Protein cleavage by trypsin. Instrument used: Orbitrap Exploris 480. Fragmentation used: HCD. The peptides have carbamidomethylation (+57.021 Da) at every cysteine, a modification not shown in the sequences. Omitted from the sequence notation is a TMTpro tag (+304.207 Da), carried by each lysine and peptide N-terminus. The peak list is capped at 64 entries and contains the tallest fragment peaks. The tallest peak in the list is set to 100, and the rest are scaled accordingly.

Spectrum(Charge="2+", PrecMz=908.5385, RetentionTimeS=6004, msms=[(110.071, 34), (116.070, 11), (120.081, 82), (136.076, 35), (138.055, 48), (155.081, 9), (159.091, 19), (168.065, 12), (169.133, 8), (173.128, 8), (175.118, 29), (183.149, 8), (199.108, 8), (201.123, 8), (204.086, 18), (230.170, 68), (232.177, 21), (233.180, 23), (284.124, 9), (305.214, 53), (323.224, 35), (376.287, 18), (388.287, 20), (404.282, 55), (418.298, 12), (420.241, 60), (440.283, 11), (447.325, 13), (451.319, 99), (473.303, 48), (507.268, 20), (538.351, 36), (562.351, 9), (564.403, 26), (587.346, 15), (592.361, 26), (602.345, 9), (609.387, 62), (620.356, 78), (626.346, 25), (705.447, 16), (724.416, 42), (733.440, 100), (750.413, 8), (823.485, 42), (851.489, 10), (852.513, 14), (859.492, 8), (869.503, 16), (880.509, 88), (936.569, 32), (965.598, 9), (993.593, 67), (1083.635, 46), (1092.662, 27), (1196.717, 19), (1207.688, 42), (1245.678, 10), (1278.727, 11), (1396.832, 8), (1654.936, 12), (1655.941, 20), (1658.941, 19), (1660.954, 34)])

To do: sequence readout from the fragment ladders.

For precursor m/z 908.5385 and charge 2+: neutral mass 1815.062 Da.

y ions in order from the C-terminus, measured from water plus a proton (19.018):
y1 451.319: +432.301 = K(+304.21)
y2 538.351: +87.032 = S
y3 609.387: +71.036 = A
y4 724.416: +115.029 = D
y5 823.485: +99.069 = V
y6 936.569: +113.084 = L/I
y7 1083.635: +147.066 = F
y8 1196.717: +113.082 = L/I
y10 1396.832: +200.115 = a gap that may be L/I + S, or T + V (this step gives no order)
The gap from the last y ion to the whole peptide (MH+) is 419.24, which corresponds to D with the terminal +304.21

The b series goes from the N-terminus, and its starting value is a proton (1.007):
b1 420.241: +419.234 = D with the terminal +304.21
b2 507.268: +87.027 = S
b3 620.356: +113.088 = L/I
b4 733.440: +113.084 = L/I
b5 880.509: +147.069 = F
b6 993.593: +113.084 = L/I
b7 1092.662: +99.069 = V
b8 1207.688: +115.026 = D
b9 1278.727: +71.039 = A
Whole peptide (MH+, less water) minus the last b ion: 519.33 = a gap that may be K(+304.21) + S (this step gives no order)

Match: DSLIFLVDASK, calculated mass 1815.064 Da. The ladders do not distinguish L from I.

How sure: confident
Interpreted peaks:
y1 451.32
y2 538.35
y3 609.39
y4 724.42
y5 823.49
y6 936.57
y7 1083.64
y8 1196.72
y10 1396.83
b1 420.24
b2 507.27
b3 620.36
b4 733.44
b5 880.51
b6 993.59
b7 1092.66
b8 1207.69
b9 1278.73
b3-H2O 602.35
a3 592.36
a4 705.45
a5 852.51
a6 965.60
int. SL-CO 173.13
int. SL 201.12
Imm-F 120.08
intact tag 305.21